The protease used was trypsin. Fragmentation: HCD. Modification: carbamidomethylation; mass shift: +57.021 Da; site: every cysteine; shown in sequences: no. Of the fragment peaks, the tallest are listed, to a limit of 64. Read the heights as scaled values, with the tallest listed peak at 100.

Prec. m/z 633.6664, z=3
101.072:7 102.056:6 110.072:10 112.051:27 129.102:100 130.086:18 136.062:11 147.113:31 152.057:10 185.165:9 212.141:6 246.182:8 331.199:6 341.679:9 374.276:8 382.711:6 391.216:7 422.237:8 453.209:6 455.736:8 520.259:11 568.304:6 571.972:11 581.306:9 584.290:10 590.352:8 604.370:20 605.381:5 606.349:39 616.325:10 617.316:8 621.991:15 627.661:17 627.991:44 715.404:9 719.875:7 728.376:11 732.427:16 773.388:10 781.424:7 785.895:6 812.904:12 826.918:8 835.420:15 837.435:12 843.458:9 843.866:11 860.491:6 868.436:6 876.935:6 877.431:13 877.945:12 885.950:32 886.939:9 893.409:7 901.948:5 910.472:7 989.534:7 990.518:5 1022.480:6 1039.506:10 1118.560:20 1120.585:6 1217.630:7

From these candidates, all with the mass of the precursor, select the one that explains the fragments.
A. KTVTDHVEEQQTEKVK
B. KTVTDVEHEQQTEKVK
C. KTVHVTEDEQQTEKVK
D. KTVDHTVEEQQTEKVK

D. How many b and y ions match? 21 for A, 16 for B, 16 for C and 23 for D.

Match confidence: confident, 99%
Peak labels: 147.113 [y1]; 246.182 [y2]; 374.276 [y3]; 604.370 [y5]; 732.427 [y6]; 860.491 [y7]; 989.534 [y8]; 1118.560 [y9]; 1217.630 [y10]; 728.376 [y12 2+]; 785.895 [y13 2+]; 835.420 [y14 2+]; 885.950 [y15 2+]; 581.306 [b5]; 341.679 [b6 2+]; 781.424 [b7]; 391.216 [b7 2+]; 910.472 [b8]; 455.736 [b8 2+]; 1039.506 [b9]; 520.259 [b9 2+]; 584.290 [b10 2+]; 876.935 [b15 2+]; 129.102 [y1-H2O]; 130.086 [y1-NH3]; 715.404 [y6-NH3]; 843.458 [y7-NH3]; 422.237 [y7-NH3 2+]; 719.875 [y12-NH3 2+]; 826.918 [y14-NH3 2+]; 877.431 [y15-NH3 2+]; 212.141 [b2-H2O]; 1022.480 [b9-NH3]; 868.436 [b15-NH3 2+]; 627.661 [parent-H2O 3+]; 627.991 [parent-NH3 3+]; 453.209 [internal-TVDH]; 101.072 [immonium Q]; 102.056 [immonium E]; 110.072 [immonium H]